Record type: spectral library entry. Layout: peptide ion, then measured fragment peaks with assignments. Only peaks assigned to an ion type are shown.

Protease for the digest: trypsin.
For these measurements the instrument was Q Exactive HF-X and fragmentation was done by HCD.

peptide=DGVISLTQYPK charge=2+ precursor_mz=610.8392
129.104	74	y1-H2O
136.078	47	imm. Y
145.063	31	a2
147.115	55	y1
173.058	183	b2
173.131	66	internal-IS-CO
185.167	56	internal-VI-CO
201.127	99	internal-IS
213.163	27	internal-VI
226.158	57	y2-H2O
230.117	73	internal-TQ
244.133	340	a3
244.169	332	y2
272.128	999	b3
284.164	20	internal-SLT-H2O
302.174	17	internal-SLT
325.192	18	internal-LTQ-H2O
343.201	23	internal-LTQ
357.219	21	a4
385.213	70	b4
393.183	38	internal-TQY
407.235	191	y3
430.235	68	internal-SLTQ
454.237	77	b5-H2O
466.269	17	y8-H2O^2+
472.246	26	b5
475.278	18	y8^2+
506.265	25	internal-LTQY
517.286	21	y4-H2O
518.268	46	y4-NH3
535.296	61	y4
636.344	264	y5
749.430	219	y6
818.453	39	y7-H2O
836.463	924	y7
931.540	32	y8-H2O
949.548	586	y8
Probability correct: 0.99

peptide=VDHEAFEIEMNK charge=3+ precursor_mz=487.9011
102.057	483	imm. E
110.073	143	imm. H
120.083	999	imm. F
129.104	547	y1-H2O
130.088	141	y1-NH3
147.115	304	y1
187.110	163	a2
215.142	220	internal-EI-CO
243.137	222	internal-EI
244.131	196	y2-NH3
253.097	98	internal-DH
261.128	144	y4^2+
261.157	424	y2
267.113	104	internal-HE
352.167	158	b3
392.202	450	y3
481.215	226	b4
503.235	319	y4-H2O
521.246	645	y4
552.249	555	b5
615.293	254	y10-H2O^2+
634.332	402	y5
699.318	337	b6
745.363	136	y6-H2O
763.377	114	y6
828.363	359	b7
Probability correct: 0.99